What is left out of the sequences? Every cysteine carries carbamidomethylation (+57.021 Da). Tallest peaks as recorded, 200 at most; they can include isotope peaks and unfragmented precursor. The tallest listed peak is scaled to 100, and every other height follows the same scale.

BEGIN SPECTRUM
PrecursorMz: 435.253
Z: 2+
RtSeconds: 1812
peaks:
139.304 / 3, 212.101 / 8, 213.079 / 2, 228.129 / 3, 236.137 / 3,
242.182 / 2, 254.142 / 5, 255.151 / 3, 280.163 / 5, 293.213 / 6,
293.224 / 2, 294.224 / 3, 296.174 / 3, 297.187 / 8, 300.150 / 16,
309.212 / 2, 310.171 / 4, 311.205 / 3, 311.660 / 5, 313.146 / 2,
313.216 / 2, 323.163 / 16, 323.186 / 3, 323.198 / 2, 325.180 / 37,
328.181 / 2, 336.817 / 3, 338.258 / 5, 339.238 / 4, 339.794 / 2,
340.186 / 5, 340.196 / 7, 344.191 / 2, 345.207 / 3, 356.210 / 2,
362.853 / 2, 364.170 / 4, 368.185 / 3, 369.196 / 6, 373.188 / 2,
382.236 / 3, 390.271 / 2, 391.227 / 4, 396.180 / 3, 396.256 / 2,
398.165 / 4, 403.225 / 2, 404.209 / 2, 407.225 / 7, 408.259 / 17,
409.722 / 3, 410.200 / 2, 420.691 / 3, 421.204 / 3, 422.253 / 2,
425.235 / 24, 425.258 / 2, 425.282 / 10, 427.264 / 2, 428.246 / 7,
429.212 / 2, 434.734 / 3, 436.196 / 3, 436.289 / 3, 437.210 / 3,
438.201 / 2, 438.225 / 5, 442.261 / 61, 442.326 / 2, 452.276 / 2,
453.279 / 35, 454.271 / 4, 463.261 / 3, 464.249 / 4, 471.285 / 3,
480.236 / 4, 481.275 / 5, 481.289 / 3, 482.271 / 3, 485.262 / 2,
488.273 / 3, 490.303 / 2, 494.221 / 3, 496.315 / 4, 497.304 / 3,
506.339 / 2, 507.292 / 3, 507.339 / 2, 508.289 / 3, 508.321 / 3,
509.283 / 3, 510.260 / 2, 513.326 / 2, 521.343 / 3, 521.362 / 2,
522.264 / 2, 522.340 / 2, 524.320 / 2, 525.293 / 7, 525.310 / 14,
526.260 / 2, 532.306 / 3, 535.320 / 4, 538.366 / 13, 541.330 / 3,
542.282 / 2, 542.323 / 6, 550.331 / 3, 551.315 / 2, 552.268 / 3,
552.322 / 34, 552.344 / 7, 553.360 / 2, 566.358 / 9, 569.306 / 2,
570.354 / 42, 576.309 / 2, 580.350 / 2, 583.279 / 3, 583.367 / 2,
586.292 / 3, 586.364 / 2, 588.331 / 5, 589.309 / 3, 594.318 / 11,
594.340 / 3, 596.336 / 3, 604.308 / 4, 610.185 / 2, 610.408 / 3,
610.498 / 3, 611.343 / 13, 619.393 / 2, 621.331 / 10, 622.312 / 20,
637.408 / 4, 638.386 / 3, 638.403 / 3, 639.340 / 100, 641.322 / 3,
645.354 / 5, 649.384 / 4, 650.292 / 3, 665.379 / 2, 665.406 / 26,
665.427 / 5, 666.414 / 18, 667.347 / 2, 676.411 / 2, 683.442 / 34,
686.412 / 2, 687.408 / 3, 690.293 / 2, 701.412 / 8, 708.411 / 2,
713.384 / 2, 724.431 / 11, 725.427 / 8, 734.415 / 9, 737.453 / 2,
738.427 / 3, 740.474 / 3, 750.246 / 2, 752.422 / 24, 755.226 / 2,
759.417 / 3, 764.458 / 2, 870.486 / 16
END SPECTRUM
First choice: DALKPNLV
Certainty: more likely than not, 75%
Lower-ranked matches: DAIKPNLV (less likely, 25%)
Precursor neutral mass: 868.491 Da
Fragment assignments (first sequence): 212.101 [internal PN]; 242.182 [internal LK]; 300.150 [b3]; 311.660 [b6-NH3^2]; 328.181 [y3-NH3]; 339.238 [internal LKP]; 340.196 [internal KPN]; 345.207 [y3]; 425.235 [y4-NH3]; 428.246 [b4]; 442.261 [y4]; 453.279 [internal LKPN]; 497.304 [a5]; 507.292 [b5-H2O]; 525.293 [b5]; 570.354 [y5]; 611.343 [a6]; 621.331 [b6-H2O]; 622.312 [b6-NH3]; 639.340 [b6]; 683.442 [y6]; 724.431 [a7]; 734.415 [b7-H2O]; 737.453 [y7-NH3]; 752.422 [b7]

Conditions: Cleaved with trypsin.